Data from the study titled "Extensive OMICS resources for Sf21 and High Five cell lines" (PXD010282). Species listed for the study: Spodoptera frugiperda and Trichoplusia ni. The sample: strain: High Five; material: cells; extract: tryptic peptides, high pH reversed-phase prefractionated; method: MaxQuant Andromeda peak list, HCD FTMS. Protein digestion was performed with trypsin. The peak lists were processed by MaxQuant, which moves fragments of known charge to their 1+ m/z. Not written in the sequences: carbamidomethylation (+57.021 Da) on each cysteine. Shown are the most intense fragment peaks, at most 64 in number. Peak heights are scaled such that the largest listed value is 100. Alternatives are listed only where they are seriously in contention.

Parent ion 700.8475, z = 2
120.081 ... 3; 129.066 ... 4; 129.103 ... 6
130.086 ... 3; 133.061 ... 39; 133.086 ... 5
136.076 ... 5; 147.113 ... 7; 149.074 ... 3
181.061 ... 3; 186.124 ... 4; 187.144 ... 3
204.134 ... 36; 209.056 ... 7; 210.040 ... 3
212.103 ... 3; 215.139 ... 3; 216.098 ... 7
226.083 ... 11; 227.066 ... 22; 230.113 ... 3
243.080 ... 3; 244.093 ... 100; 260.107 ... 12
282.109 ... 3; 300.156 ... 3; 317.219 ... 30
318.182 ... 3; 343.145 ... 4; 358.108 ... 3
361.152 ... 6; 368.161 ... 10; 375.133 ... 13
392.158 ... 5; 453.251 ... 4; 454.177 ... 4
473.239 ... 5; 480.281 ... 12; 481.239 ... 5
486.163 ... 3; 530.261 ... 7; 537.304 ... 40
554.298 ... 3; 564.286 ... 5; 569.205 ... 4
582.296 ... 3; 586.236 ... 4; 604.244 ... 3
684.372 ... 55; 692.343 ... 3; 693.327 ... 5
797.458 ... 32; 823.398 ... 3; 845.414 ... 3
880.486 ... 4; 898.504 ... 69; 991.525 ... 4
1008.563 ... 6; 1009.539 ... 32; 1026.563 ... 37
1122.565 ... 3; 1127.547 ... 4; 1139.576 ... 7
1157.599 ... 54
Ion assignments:
244.093  b2
898.504  y8
684.372  y6
1157.599  y10
537.304  y5
1026.563  y9
204.134  y2
797.458  y7
1009.539  y9-NH3
317.219  y3
227.066  b2-NH3
375.133  b3
480.281  y4
260.107  int(QM)
226.083  b2-H2O
368.161  int(FGY)
147.113  y1
216.098  a2
129.103  y1-H2O
361.152  int(MQT)
136.076  immonium Y
880.486  y8-H2O
343.145  int(MQT-H2O)
186.124  y2-H2O
212.103  int(QT-H2O)
230.113  int(QT)
604.244  b5
486.163  b4-NH3
358.108  b3-NH3
215.139  int(TL)
318.182  int(LFG)
187.144  int(TL-CO)
130.086  y1-NH3
120.081  immonium F
Possible identities:
1. DQMQTLFGYLGK	99%
PTMs: none
Chemical formula: C63H97N15O19S
Calculated mass: 1399.6806 Da
Precursor mass error: -0.1 ppm
Explained intensity: 80%